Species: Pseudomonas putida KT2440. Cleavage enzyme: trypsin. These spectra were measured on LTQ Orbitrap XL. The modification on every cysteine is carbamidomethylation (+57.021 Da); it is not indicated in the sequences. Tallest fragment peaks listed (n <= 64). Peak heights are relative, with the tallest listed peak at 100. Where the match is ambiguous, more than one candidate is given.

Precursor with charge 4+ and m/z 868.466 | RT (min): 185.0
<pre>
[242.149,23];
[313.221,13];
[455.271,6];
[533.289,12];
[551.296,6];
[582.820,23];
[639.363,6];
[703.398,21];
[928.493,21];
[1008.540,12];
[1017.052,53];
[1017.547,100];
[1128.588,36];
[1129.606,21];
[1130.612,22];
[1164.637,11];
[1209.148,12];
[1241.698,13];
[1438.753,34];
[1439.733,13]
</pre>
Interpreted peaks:
1017.547 b19++ M+1
1017.052 b19++
1438.753 y12+
582.820 b11++
703.398 b13++
1008.540 b19-NH3++
533.289 b10++
1164.637 b11+
639.363 b12++
Peptide: VKLSTNHGDIVLQLDAEKAPLTTENFVQYVK
P(correct): 60%
Observed mass: 3469.835 Da